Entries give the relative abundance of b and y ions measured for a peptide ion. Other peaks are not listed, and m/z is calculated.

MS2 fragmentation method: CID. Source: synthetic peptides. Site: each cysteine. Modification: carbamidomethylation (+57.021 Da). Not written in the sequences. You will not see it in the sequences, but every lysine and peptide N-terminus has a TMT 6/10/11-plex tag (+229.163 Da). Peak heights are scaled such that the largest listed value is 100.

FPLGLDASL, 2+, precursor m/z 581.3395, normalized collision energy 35
219.134 40 y2
290.171 10 y3
377.239 50 b1
405.198 40 y4
474.291 55 b2
575.304 5 y6
587.375 15 b3
644.397 10 b4
757.481 75 b5
785.440 50 y8
872.508 25 b6
943.545 100 b7
1030.577 10 b8

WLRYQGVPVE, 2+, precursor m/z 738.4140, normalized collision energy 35
247.129 2 y2
344.182 23 y3
416.250 7 b1
443.250 2 y4
474.251 6 y8++
488.782 7 b5++
500.271 2 y5
517.293 15 b6++
529.334 6 b2
530.793 3 y9++
566.827 45 b7++
615.353 45 b8++
628.330 3 y6
664.887 100 b9++
685.435 12 b3
791.393 1 y7
848.498 2 b4
947.495 5 y8
976.557 6 b5
1033.578 8 b6
1060.579 12 y9
1132.646 73 b7
1229.699 1 b8
1328.768 2 b9

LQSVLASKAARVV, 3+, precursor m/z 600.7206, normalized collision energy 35
343.254 30 b1
373.256 9 y3
436.798 4 y6++
444.293 9 y4
471.313 22 b2
480.314 17 y7++
515.330 26 y5
558.345 26 b3
572.374 39 y9++
621.908 17 y10++
643.416 30 b8++
657.413 43 b4
665.424 43 y11++
678.934 39 b9++
714.453 65 b10++
729.454 100 y12++
770.497 26 b5
841.534 13 b6
959.620 9 y7
1030.657 13 y8
1143.741 9 y9

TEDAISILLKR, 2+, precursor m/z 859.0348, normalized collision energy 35
331.218 6 b1
460.260 17 b2
532.377 6 y2
536.376 3 y7++
571.895 55 y8++
575.287 100 b3
629.408 16 y9++
645.461 7 y3
646.325 24 b4
693.930 3 y10++
758.545 16 y4
759.409 26 b5
771.979 23 b10++
846.441 6 b6
871.629 6 y5
958.661 26 y6
959.525 17 b7
1071.745 11 y7
1072.609 15 b8
1142.782 82 y8
1185.693 5 b9
1257.809 15 y9
1386.852 8 y10
1542.951 18 b10

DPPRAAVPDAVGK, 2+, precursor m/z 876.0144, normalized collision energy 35
345.197 2 b1
603.403 5 y4
606.867 2 y10++
695.404 2 b4
703.919 100 y12++
815.482 2 y6
1148.626 2 b9
1406.832 3 y12

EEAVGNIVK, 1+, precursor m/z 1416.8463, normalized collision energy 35
475.344 12 y2
488.255 16 b2
559.292 19 b3
588.428 7 y3
658.361 25 b4
702.471 7 y4
715.382 11 b5
759.493 35 y5
829.425 65 b6
858.561 18 y6
929.598 28 y7
942.509 93 b7
1041.578 100 b8
1058.641 34 y8

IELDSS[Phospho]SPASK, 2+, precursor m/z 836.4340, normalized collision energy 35
376.276 2 y1
631.398 1 y4
700.408 3 b4
718.430 2 y5
787.440 100 b5

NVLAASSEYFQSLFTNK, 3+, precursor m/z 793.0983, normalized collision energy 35
344.213 6 b1
369.721 2 y4++
376.276 74 y1
426.263 2 y5++
443.282 5 b2
469.779 2 y6++
490.319 43 y2
556.366 15 b3
591.366 75 y3
607.343 5 y8++
627.403 18 b4
688.874 9 y9++
698.440 51 b5
738.435 100 y4
753.396 8 y10++
785.472 22 b6
840.428 3 y12++
851.519 16 y5
872.504 6 b7
875.946 2 y13++
911.465 1 y14++
938.551 25 y6
968.007 3 y15++
1001.547 59 b8
1017.541 3 y16++
1066.609 11 y7
1164.610 14 b9
1213.678 1 y8
1311.678 10 b10
1439.737 3 b11

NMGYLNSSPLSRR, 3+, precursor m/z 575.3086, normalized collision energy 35
175.119 13 y1
314.698 23 y5++
331.220 3 y2
344.213 10 b1
358.214 16 y6++
401.730 16 y7++
418.252 6 y3
458.752 10 y8++
475.254 13 b2
515.294 19 y9++
531.336 19 y4
532.275 39 b3
625.336 13 y11++
628.389 42 y5
690.856 16 y12++
695.338 100 b4
715.421 13 y6
775.403 97 b12++
802.453 6 y7
808.422 55 b5
922.465 13 b6
1009.497 6 b7
1096.529 10 b8

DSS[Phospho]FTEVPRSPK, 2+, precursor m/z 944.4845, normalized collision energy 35
345.197 27 b1
376.276 14 y1
456.795 1 y6++
473.328 23 y2
521.316 1 y7++
560.361 3 y3
571.840 3 y8++
599.228 3 b3
645.374 2 y9++
664.808 2 b9++
708.324 1 b10++
716.462 3 y4
728.874 1 y10++
746.296 3 b4
756.850 100 b11++
772.390 19 y11++
813.514 28 y5
847.344 14 b5
912.583 72 y6
976.386 3 b6
1041.625 2 y7
1075.455 12 b7
1142.673 6 y8
1289.741 3 y9
1328.609 1 b9
1415.641 2 b10
1512.693 2 b11
1543.772 19 y11

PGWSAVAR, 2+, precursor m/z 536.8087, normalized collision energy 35
175.119 36 y1
246.156 5 y2
327.223 1 b1
345.224 5 y3
384.244 19 b2
416.262 9 y4
503.294 34 y5
570.324 21 b3
657.356 22 b4
689.373 25 y6
728.393 100 b5
746.394 29 y7
827.461 98 b6
898.498 88 b7

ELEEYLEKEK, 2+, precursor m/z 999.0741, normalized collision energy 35
359.213 30 b1
376.276 41 y1
472.297 24 b2
505.318 25 y2
552.855 15 y5++
601.339 57 b3
634.387 12 y6++
698.908 26 y7++
730.382 49 b4
746.919 13 b8++
763.429 7 y8++
811.440 54 b9++
819.971 50 y9++
862.576 79 y3
893.445 100 b5
991.619 32 y4
1006.529 21 b6
1104.703 53 y5
1135.572 97 b7
1267.766 71 y6
1396.809 30 y7
1492.830 26 b8
1525.851 24 y8
1621.873 55 b9
1638.935 21 y9

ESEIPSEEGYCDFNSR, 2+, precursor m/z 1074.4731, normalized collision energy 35
359.213 10 b1
376.194 2 y3
446.245 10 b2
523.262 27 y4
574.227 9 y9++
575.287 75 b3
638.289 3 y5
688.371 51 b4
730.791 1 y12++
785.424 3 b5
787.333 2 y13++
798.320 4 y6
872.456 3 b6
961.383 3 y7
1001.499 16 b7
1018.405 39 y8
1130.542 20 b8
1147.447 13 y9
1187.563 3 b9
1276.490 2 y10
1350.626 5 b10
1363.522 6 y11
1460.575 100 y12
1510.657 3 b11
1573.659 17 y13
1625.684 21 b12
1702.701 2 y14
1772.752 3 b13
1789.733 10 y15
1886.795 1 b14
1973.827 3 b15

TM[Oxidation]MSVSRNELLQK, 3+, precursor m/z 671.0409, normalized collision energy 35
376.276 100 y1
609.294 100 b3
641.310 100 b9++
730.502 100 y4